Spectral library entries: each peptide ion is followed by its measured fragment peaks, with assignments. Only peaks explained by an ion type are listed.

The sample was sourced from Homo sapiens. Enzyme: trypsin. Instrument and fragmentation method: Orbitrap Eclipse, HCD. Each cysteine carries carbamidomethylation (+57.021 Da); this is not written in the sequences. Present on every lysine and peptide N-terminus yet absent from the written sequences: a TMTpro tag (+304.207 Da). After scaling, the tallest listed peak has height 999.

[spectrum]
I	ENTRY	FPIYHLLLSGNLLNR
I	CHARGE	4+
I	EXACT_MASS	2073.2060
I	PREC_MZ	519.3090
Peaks
110.071:999 = imm. H / 136.076:165 = imm. Y / 175.119:195 = y1+ / 272.135:226 = y2-NH3+ / 289.161:238 = y2+ /
402.246:467 = y3+ / 452.283:303 = b1+ / 481.774:627 = b5++ / 515.330:216 = y4+ / 538.318:156 = b6++ /
662.421:404 = b3+ / 825.483:856 = b4+
Certainty: 0.99